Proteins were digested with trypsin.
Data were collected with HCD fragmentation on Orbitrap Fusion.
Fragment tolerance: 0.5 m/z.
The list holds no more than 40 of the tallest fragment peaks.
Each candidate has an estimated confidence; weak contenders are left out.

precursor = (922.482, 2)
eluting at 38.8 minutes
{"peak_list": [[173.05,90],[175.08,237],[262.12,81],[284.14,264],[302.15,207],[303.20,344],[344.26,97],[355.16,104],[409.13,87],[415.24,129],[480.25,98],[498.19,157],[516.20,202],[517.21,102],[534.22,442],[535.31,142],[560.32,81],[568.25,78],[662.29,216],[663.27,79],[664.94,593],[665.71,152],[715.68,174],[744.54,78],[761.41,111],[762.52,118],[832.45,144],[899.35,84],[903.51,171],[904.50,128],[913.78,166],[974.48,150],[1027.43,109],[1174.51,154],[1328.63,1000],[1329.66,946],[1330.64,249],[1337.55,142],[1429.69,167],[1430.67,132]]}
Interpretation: ATELTPEQAAAVKPFDR
Confidence: 99%
Mods: none
Intensity explained: 71%
Cleavages seen: 11 of 16
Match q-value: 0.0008
Measured neutral mass: 1842.949 Da
Order not fixed by the main ion series: A1-T2, P6-Q8, P14-D16
Ion assignments:
173.05	b2
175.08	y1
284.14	b3-H2O
302.15	b3
415.24	b4
498.19	b5-H2O
516.20	b5
534.22	y4
535.31	y4 13C
662.29	y5
663.27	y5 13C
664.94	y12++
715.68	y13++
744.54	y6-NH3
761.41	y6
832.45	y7
903.51	y8
974.48	y9
1328.63	y12
1329.66	y12 13C
1429.69	y13
1430.67	y13 13C